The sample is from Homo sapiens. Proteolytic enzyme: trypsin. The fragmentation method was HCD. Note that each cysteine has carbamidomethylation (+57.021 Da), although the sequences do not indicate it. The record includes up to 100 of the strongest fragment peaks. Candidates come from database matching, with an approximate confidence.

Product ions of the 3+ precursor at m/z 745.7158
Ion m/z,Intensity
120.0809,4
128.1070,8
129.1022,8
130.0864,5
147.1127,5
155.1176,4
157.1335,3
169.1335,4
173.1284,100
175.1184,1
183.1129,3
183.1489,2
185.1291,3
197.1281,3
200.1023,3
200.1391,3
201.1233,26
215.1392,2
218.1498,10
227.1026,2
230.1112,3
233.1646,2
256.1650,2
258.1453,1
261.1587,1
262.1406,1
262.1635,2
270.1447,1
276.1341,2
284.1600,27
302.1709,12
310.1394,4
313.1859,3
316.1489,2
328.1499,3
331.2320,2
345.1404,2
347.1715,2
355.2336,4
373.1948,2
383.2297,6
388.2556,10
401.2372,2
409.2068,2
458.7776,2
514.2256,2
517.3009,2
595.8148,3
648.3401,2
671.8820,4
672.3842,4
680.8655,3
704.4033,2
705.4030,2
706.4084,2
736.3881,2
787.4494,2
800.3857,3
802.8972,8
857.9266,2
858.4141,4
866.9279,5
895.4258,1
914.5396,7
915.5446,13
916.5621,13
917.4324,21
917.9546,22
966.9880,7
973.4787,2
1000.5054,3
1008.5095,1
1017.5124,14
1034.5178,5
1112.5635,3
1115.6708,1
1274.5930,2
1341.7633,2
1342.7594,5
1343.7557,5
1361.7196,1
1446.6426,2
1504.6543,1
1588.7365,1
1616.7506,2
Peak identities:
147.1127,y1 +K
218.1498,y2 +A
331.2320,y3 +L
388.2556,y4 +G
517.3009,y5 +E
648.3401,y6 +M
1034.5178,y10
595.8148,y11^2+ +R
680.8655,y13^2+ +GI
802.8972,y15^2+ +DE
866.9279,y16^2+ +Q
966.9880,y18^2+ +VT
1017.5124,y19^2+ +T
201.1233,b2 +SI
302.1709,b3 +T
401.2372,b4 +V
129.1022,y1-H2O
130.0864,y1-NH3
200.1391,y2-H2O
736.3881,y14-H2O^2+
857.9266,y16-H2O^2+
858.4141,y16-NH3^2+
1008.5095,y19-H2O^2+
183.1129,b2-H2O
284.1600,b3-H2O
383.2297,b4-H2O
173.1284,a2
157.1335,internal LA-CO
185.1291,internal LA
197.1281,internal IT-H2O
215.1392,internal IT
230.1112,internal TQ
345.1404,internal TQD
What it could be:
* SITVTQDEGIRPSTTMEGLAK via the M+1 peak (good)
Modified residues: none | Monoisotopic mass: 2233.1260 Da | Bonds covered: 14 of 20 | Protein's organism: Homo sapiens | Measured neutral mass: 2234.126 Da (M+1 peak)